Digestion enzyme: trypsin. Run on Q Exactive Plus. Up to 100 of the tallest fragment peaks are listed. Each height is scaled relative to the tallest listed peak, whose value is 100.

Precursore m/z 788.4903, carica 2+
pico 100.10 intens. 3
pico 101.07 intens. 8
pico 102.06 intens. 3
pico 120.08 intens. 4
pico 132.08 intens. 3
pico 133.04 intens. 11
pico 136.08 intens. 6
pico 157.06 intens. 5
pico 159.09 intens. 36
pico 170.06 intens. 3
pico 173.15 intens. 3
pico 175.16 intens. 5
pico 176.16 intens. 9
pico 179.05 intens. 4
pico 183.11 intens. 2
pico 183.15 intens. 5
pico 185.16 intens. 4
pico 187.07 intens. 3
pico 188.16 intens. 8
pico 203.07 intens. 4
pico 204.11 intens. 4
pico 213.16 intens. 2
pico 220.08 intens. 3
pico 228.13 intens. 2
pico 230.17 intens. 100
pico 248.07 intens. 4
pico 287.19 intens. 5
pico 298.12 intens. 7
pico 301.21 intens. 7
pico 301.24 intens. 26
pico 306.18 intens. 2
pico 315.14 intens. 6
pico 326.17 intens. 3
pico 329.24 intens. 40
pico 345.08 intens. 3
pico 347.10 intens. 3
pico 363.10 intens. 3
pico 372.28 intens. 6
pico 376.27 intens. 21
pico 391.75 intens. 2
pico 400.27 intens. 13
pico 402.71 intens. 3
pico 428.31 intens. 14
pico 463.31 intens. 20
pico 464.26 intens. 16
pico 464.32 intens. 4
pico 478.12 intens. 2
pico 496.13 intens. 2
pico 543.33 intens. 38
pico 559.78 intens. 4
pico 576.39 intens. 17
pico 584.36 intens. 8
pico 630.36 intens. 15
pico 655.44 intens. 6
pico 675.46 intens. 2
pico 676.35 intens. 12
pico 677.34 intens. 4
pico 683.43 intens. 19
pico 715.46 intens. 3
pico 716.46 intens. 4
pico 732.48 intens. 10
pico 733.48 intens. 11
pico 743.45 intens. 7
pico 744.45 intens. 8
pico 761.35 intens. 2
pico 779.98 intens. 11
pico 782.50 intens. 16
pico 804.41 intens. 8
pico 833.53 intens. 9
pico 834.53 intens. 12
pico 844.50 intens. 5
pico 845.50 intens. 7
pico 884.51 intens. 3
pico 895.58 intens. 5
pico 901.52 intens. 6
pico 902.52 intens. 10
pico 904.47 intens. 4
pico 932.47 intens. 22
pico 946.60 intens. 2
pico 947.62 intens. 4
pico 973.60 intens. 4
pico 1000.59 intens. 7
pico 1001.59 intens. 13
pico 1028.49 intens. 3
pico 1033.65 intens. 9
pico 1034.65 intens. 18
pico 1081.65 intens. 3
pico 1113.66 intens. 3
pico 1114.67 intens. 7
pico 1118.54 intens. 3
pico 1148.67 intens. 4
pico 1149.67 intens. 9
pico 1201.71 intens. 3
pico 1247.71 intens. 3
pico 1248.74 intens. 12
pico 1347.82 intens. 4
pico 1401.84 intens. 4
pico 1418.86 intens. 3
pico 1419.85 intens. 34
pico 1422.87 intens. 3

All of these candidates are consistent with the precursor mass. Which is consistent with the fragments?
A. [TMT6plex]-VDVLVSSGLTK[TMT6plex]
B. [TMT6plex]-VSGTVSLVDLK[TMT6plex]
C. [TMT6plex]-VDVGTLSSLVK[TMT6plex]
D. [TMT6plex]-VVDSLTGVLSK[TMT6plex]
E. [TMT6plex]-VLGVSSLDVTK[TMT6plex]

Answer D: [TMT6plex]-VVDSLTGVLSK[TMT6plex]. Matched b and y fragment ions: 4 for A, 2 for B, 6 for C, 17 for D and 4 for E.

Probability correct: 0.99
Peak labels: 376.27: y1+; 463.31: y2+; 576.39: y3+; 675.46: y4+; 732.48: y5+; 833.53: y6+; 1033.65: y8+; 1148.67: y9+; 329.24: b1+; 428.31: b2+; 543.33: b3+; 630.36: b4+; 743.45: b5+; 844.50: b6+; 901.52: b7+; 1000.59: b8+; 1113.66: b9+; 715.46: y5-NH3+; 301.24: a1+; 230.17: tag ion